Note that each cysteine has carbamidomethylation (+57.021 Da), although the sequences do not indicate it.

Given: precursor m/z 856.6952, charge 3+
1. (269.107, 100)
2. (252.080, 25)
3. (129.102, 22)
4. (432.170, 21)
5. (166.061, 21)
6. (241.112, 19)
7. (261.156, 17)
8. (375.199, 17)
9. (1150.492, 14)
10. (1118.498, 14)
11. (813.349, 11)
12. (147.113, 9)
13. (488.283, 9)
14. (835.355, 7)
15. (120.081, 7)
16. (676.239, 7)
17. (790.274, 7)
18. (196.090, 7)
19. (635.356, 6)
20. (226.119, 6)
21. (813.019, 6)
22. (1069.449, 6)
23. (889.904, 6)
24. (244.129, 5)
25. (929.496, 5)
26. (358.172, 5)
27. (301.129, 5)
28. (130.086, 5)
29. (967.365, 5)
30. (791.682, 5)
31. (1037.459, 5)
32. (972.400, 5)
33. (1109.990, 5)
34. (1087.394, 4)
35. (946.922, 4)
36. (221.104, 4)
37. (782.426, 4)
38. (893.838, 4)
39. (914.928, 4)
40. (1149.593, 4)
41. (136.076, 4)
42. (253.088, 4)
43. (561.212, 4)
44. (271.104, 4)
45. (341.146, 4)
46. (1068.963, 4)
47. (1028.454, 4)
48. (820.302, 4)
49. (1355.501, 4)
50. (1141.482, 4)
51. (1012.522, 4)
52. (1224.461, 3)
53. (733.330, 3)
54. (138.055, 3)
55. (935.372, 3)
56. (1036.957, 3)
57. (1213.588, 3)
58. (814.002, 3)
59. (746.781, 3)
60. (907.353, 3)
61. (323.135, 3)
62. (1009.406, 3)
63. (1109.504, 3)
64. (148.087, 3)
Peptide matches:
- MHYEDNPTDHDHM(ox)FFFLNNK 99%
Modifications: oxidation on M13
Elemental formula: C114H154N30O35S2
Monoisotopic mass: 2567.0634 Da
Precursor error: +0.1 ppm
Matched intensity: 73%
Bond coverage: 16 of 19
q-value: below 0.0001
Order taken from the database: P7-D9, H10-D11
Fragment annotation:
  147.113 y1
  261.156 y2
  375.199 y3
  488.283 y4
  635.356 y5
  782.426 y6
  929.496 y7
  1213.588 y9
  733.330 y11++
  889.904 y14++
  946.922 y15++
  1068.963 y17++
  1150.492 y18++
  813.019 y19+++
  269.107 b2
  432.170 b3
  561.212 b4
  676.239 b5
  790.274 b6
  1355.501 b11
  746.781 b12++
  820.302 b13++
  893.838 b14++
  967.365 b15++
  129.102 y1-H2O
  130.086 y1-NH3
  244.129 y2-NH3
  358.172 y3-NH3
  1012.522 y8-CH4SO
  914.928 y15-CH4SO++
  1036.957 y17-CH4SO++
  1118.498 y18-CH4SO++
  1141.482 y18-H2O++
  241.112 a2
  301.129 internal-HY
  120.081 immonium F
  136.076 immonium Y
  813.349 y19+++ isotope
  1037.459 y17-CH4SO++ isotope

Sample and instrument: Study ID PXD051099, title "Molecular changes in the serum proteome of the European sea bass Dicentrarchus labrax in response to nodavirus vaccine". Taxonomy: Dicentrarchus labrax. The sample: material: blood serum. Proteins were digested with trypsin. Instrument used: Orbitrap Exploris 480.